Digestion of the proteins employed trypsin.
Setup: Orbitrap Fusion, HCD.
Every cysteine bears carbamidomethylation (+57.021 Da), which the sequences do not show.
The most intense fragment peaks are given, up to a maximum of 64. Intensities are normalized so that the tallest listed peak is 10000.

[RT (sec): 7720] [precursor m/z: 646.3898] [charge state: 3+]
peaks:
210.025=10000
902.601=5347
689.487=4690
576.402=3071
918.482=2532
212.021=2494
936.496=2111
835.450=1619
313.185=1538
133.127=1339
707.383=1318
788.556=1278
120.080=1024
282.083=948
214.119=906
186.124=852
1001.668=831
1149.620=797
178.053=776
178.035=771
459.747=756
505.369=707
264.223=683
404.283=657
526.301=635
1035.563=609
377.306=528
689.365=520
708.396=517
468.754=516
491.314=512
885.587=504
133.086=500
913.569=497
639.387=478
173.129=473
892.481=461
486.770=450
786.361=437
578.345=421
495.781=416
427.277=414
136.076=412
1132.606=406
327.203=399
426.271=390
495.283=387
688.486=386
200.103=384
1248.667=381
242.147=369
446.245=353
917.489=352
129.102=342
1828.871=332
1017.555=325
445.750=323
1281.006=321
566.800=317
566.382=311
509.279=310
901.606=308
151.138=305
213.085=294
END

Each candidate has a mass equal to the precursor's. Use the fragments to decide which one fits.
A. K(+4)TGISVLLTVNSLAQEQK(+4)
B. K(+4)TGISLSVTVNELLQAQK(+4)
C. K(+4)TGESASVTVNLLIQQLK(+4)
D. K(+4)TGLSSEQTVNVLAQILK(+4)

Select D (K(+4)TGLSSEQTVNVLAQILK(+4)). For the b and y ions, the match counts are 3 for A, 3 for B, 2 for C and 19 for D.

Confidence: high, 99%
Assignments: y1-H2O = 133.127 | y1 = 151.138 | int(VN-CO) = 186.124 | int(AQ) = 200.103 | int(VN) = 214.119 | y2 = 264.223 | int(NVL) = 327.203 | y3 = 377.306 | b4 = 404.283 | int(VNVL) = 426.271 | b9-H2O++ = 459.747 | b9++ = 468.754 | b5 = 491.314 | y4 = 505.369 | b10-H2O++ = 509.279 | b11-NH3++ = 566.800 | y5 = 576.402 | b6 = 578.345 | y6 = 689.487 | b7 = 707.383 | b14-NH3++ = 708.396 | y7 = 788.556 | b8 = 835.450 | y8 = 902.601 | b9-H2O = 918.482 | b9 = 936.496 | y9 = 1001.668 | b10-H2O = 1017.555 | b10 = 1035.563 | b11 = 1149.620 | b12 = 1248.667